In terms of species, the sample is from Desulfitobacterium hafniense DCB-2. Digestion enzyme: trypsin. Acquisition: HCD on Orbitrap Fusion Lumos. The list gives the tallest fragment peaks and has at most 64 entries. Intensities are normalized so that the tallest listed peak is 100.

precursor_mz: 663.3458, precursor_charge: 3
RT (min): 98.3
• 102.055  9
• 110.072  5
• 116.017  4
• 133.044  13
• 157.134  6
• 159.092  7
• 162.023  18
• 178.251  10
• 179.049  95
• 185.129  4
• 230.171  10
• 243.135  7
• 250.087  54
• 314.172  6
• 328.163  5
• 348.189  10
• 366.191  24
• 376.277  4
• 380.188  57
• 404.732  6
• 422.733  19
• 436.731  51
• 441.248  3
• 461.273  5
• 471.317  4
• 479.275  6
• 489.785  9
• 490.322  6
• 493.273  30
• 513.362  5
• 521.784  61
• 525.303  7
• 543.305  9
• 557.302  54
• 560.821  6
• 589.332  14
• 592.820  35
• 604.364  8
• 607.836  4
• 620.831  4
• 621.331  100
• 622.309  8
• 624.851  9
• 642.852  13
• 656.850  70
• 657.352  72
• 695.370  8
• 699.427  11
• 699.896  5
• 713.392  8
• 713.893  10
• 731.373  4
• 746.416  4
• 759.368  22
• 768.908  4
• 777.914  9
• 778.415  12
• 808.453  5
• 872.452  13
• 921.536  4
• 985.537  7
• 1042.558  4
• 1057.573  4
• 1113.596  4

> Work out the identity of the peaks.
102.055: immonium E; 110.072: immonium H; 133.044: immonium C(cam); 157.134: int(AI-28); 179.049: y1; 185.129: int(AI); 230.171: tag ion; 243.135: int(IE); 250.087: y2; 314.172: int(AIE); 380.188: b5^2; 436.731: b6^2; 493.273: b7^2; 521.784: b8^2; 557.302: b9^2; 592.820: b10^2; 621.331: b11^2; 622.309: b4; 656.850: b12^2; 657.352: b12^2+i; 695.370: b5-64; 713.392: b13^2; 713.893: b13^2+i; 731.373: a5; 759.368: b5; 768.908: b14-18^2; 777.914: b14^2; 778.415: b14^2+i; 808.453: b6-64; 872.452: b6; 921.536: b7-64; 985.537: b7; 1042.558: b8; 1113.596: b9

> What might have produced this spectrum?
(+229.16)-SM(+15.99)TGHLLGAAGAIEAIAC(+57.02), confident

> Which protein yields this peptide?
3-oxoacyl-[acyl-carrier-protein] synthase 2 (Dhaf_3814, B8FRS0), residues 337 to 354.